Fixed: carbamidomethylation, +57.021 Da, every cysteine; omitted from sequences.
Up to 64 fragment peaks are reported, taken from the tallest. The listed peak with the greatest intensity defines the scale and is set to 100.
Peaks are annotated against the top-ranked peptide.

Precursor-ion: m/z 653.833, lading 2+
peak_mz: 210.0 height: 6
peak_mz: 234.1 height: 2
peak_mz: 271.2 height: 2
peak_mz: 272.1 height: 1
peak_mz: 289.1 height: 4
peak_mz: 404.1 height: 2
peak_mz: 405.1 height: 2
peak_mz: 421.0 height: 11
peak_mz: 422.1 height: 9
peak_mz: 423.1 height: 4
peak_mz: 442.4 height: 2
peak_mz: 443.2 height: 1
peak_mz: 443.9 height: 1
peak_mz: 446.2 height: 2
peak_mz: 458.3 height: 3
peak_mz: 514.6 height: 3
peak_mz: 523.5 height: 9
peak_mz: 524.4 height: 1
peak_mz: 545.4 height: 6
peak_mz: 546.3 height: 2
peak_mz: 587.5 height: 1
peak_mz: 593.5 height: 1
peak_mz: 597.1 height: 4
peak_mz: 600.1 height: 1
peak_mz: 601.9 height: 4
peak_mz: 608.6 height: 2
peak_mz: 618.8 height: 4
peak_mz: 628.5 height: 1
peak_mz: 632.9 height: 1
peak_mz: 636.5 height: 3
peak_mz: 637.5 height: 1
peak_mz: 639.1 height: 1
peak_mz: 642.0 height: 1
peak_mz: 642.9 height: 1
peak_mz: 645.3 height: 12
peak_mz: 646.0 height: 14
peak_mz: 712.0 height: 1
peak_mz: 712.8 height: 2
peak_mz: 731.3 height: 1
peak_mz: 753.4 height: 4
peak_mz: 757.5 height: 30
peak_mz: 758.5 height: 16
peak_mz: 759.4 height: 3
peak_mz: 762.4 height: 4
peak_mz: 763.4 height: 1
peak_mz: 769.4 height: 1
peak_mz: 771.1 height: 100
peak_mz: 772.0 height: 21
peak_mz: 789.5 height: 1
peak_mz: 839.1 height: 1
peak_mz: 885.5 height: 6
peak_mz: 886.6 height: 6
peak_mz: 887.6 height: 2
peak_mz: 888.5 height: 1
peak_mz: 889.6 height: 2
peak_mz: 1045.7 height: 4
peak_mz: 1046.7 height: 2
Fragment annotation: 545.4 -> y5 | 757.5 -> y7 | 885.5 -> y8 | 1045.7 -> y9 | 523.5 -> y9²⁺ | 762.4 -> b6 | 404.1 -> b3-H2O | 546.3 -> y5 iso1 | 758.5 -> y7 iso1 | 763.4 -> b6 iso1 | 1046.7 -> y9 iso1
Likeliest peptide: NFCKPDVATVR
Probability correct: 99%
Runners-up: n/a
Theoretical neutral mass: 1305.6500 Da
Explained intensity: 24%
Bond coverage: 4 of 10
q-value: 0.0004
Protein: Pseudouridine synthase I TruA alpha/beta domain-containing protein (CHLRE_02g086050v5, A0A2K3E0W3)
Protein's organism: Chlamydomonas reinhardtii
Neutral mass: 1305.651 Da
Order not shown by the fragments: N1-F2, P5-D6, V7-R11

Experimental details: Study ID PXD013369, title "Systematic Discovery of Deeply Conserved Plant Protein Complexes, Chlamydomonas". The sample was obtained from Chlamydomonas reinhardtii. Experimental condition: run type: fraction series; strain: UTEX 2337 (cell wall-less); material: whole cells; extract: nuclear extract (CelLytic PN kit); method: size exclusion fractionation (BioSep-SEC-s4000), Orbitrap Fusion; fraction: 27. Proteins were subjected to digestion with trypsin. Fragment m/z values are accurate only to about 0.5.